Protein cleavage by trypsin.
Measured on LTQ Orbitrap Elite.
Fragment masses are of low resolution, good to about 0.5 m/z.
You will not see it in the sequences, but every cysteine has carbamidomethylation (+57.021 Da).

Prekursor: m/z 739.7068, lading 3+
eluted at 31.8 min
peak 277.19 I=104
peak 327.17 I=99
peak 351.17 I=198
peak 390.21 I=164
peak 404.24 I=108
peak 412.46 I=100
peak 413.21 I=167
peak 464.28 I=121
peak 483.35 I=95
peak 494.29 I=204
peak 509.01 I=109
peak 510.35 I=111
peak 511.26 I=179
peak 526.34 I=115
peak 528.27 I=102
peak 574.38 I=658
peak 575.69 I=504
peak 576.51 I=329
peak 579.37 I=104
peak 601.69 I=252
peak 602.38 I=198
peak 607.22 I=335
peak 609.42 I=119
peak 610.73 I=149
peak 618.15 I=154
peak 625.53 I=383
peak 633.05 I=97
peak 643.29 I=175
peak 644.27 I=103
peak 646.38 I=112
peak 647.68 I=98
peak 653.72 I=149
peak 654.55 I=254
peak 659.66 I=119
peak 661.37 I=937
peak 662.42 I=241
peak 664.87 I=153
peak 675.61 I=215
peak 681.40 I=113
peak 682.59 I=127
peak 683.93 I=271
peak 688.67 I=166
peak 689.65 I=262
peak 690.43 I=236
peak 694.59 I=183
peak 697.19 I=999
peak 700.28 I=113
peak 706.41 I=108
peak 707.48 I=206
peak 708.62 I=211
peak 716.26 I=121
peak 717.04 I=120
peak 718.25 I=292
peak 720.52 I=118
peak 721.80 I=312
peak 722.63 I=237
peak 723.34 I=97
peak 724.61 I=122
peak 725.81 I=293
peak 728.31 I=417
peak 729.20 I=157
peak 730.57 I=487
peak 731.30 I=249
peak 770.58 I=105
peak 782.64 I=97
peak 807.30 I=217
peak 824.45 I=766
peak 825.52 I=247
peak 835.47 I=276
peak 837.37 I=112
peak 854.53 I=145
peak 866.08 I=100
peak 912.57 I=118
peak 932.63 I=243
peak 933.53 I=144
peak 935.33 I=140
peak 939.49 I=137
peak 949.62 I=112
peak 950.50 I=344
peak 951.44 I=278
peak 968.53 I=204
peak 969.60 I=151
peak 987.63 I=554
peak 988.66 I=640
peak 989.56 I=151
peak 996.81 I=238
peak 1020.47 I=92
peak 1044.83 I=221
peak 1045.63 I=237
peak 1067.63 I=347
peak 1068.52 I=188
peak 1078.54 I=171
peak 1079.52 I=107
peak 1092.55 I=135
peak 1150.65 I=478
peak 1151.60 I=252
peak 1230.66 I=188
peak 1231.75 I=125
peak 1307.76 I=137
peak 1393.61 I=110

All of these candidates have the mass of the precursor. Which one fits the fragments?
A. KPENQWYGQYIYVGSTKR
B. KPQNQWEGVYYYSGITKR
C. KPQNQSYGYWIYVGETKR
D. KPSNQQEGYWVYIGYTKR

KPQNQWEGVYYYSGITKR, labeled B. Compare the matched b and y ions: 6 for A, 21 for B, 8 for C and 6 for D.

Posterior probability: 0.99
Matched peaks: y3 404.24, y5 574.38, y9++ 575.69, y10++ 625.53, y6 661.37, y6 M+1 662.42, y17+++ or b11++ 697.19, y7 824.45, y7 M+1 825.52, y15++ 932.63, b8-H2O 950.50, b8 968.53, b8 M+1 969.60, y8 987.63, y16++ 996.81, b9 1067.63, b9 M+1 1068.52, y9 1150.65, y9 M+1 1151.60, b10 1230.66, b10 M+1 1231.75, b11 1393.61